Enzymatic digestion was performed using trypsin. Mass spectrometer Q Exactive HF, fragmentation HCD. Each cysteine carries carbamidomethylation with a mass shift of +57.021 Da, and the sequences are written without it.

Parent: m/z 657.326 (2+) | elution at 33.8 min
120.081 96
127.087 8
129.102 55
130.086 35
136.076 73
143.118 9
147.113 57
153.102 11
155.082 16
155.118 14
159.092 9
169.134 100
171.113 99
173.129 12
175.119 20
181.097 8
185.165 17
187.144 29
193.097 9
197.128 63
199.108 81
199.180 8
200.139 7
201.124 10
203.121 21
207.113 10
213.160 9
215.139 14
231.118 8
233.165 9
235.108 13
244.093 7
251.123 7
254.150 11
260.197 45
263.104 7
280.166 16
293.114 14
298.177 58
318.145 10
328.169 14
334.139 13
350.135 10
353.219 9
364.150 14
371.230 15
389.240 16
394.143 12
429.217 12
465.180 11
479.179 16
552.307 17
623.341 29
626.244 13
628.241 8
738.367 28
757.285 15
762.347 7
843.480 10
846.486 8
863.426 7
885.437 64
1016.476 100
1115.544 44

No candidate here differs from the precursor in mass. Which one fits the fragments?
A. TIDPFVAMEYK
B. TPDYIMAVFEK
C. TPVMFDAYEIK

TPVMFDAYEIK, choice C.

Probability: 99%
Fragment annotation: F immonium = 120.081 | y1-H2O = 129.102 | y1-NH3 = 130.086 | Y immonium = 136.076 | y1 = 147.113 | internal PV-CO = 169.134 | a2 = 171.113 | b2-H2O = 181.097 | internal PV = 197.128 | b2 = 199.108 | internal VM-CO = 203.121 | internal AY-CO = 207.113 | internal VM = 231.118 | internal AY = 235.108 | y2 = 260.197 | internal FD = 263.104 | b3-H2O = 280.166 | internal YE = 293.114 | b3 = 298.177 | internal PVM = 328.169 | internal FDA = 334.139 | internal DAY = 350.135 | internal AYE = 364.150 | y3-H2O = 371.230 | y3 = 389.240 | internal MFD = 394.143 | b4 = 429.217 | internal MFDA = 465.180 | internal DAYE = 479.179 | y4 = 552.307 | y5 = 623.341 | y6 = 738.367 | b7 = 762.347 | y7 = 885.437 | y8 = 1016.476 | y9 = 1115.544